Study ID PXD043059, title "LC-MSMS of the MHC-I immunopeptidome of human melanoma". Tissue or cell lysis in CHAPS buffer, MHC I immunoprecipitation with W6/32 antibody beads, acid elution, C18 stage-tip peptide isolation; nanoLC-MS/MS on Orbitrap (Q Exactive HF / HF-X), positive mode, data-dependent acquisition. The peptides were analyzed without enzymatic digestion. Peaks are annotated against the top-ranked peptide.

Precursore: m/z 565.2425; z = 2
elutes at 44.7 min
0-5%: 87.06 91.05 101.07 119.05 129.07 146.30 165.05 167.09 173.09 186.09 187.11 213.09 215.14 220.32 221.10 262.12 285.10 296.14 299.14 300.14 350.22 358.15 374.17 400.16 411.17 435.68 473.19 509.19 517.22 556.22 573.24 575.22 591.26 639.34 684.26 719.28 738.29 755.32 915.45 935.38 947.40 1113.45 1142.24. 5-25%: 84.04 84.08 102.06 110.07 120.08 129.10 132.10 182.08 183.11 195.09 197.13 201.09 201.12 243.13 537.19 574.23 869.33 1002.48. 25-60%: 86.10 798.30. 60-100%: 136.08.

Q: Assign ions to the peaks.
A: E-H2O immonium (84.04); L/I immonium (86.10); N immonium (87.06); E immonium (102.06); H immonium (110.07); F immonium (120.08); y1 (132.10); b2-CH4SO (221.10); y2-H2O (243.13); b2 (285.10); b4-CH4SO (473.19); a4 (509.19); b4 (537.19); b5 (684.26); b6 (798.30); b7 (869.33)

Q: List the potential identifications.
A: M(ox)HDHFNAEI (very high)